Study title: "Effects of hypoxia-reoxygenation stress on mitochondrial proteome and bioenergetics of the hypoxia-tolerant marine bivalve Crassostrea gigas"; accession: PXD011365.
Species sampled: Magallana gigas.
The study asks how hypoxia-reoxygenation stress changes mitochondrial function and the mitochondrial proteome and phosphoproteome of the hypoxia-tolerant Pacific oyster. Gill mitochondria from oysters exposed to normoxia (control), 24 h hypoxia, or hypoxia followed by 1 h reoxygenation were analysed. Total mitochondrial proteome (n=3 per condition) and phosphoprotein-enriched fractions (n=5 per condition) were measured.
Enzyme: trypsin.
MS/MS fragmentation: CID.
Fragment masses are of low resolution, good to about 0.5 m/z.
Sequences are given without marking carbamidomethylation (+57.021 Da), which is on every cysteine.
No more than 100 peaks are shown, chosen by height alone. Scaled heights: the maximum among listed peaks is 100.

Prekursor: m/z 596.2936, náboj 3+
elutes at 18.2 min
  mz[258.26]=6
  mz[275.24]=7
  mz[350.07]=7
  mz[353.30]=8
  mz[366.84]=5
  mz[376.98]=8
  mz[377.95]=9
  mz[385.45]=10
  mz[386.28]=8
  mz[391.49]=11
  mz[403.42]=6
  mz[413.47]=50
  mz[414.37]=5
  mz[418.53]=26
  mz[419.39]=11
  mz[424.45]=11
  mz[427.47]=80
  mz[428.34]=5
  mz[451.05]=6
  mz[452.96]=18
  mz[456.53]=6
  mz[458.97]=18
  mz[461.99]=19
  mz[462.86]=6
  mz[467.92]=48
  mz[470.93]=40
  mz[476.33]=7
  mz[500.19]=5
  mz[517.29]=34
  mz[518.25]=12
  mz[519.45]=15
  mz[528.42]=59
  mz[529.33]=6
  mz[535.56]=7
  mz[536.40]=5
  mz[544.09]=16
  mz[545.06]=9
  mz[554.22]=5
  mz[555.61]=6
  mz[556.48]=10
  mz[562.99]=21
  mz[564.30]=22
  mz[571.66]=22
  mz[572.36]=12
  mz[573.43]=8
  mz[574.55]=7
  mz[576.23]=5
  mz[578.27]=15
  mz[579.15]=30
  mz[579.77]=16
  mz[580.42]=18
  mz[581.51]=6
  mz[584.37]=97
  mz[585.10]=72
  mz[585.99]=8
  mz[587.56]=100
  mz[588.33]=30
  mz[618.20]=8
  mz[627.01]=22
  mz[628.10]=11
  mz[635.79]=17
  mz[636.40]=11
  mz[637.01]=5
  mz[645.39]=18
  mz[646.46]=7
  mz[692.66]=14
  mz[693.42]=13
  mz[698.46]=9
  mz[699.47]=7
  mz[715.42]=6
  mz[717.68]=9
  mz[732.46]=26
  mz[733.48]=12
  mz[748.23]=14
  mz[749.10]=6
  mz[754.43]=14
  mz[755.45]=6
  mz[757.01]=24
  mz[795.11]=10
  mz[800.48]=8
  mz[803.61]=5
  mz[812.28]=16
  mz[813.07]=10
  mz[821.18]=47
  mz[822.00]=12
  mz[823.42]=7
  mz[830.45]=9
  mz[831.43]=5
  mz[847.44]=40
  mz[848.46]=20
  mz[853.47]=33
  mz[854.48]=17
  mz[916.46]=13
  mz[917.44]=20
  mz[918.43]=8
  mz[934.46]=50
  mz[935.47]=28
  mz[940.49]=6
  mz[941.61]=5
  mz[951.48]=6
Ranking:
- TPLRGDNVSDSQNQQK: 99%
Molecular formula: C71H119N25O29
Precursor error: -0.9 ppm
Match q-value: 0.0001
Measured neutral mass: 1785.859 Da
Peak assignments: 427.47 [b(8)^2+] | 528.42 [b(10)^2+] | 934.46 [y(8)] | 467.92 [y(8)^2+] | 821.18 [b(15)^2+] | 847.44 [y(7)] | 470.93 [b(9)^2+] | 517.29 [y(4)] | 853.47 [b(8)] | 935.47 [y(8) iso1] | 732.46 [y(6)] | 757.01 [b(14)^2+] | 627.01 [b(12)-18^2+] | 562.99 [b(11)-18^2+ or y(15)^3+] | 848.46 [y(7) iso1] | 645.39 [y(5)] | 635.79 [b(12)^2+] | 854.48 [b(8) iso1] | 519.45 [b(10)-18^2+] | 754.43 [b(7)] | 518.25 [y(4) iso1] | 733.48 [y(6) iso1] | 795.11 [y(14)^2+] | 377.95 [b(7)^2+] | 646.46 [y(5) iso1] | 275.24 [y(2)] | 940.49 [b(9)] | 755.45 [b(7) iso1]